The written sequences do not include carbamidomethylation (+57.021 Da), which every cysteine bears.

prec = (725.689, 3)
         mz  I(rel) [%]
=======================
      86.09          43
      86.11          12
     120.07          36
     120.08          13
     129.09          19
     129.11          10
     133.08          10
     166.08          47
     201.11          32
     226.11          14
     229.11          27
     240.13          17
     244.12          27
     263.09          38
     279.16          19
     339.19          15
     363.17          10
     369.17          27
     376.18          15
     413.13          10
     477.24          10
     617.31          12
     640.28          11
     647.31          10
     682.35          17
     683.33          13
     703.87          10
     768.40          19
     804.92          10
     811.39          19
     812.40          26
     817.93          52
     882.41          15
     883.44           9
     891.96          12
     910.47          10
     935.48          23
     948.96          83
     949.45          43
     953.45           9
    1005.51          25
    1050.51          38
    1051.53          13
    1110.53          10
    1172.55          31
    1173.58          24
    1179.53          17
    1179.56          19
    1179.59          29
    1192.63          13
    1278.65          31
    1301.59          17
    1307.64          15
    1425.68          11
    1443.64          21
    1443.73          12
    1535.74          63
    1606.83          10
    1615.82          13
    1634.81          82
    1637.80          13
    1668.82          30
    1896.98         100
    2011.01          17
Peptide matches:
1. IDKPAAEPDRVVDEVFDLF [moderate, 75%]
2. none of these [very low, 25%]
Marked peaks: 86.09 imm. L/I, 229.11 b2, 240.13 int. PAA, 279.16 y2, 339.19 b3-H2O, 369.17 int. PAAE, 376.18 y3-H2O, 682.35 int. PDRVVD, 703.87 b13(2+), 768.40 b14(2+), 817.93 b15(2+), 882.41 b16-H2O(2+), 948.96 b17(2+), 1005.51 b18(2+), 1192.63 b11, 1535.74 b14, 1606.83 a15, 1634.81 b15, 1896.98 b17

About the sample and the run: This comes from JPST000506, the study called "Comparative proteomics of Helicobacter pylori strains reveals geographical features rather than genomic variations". Sample conditions: organism: Helicobacter pylori. Digest: trypsin.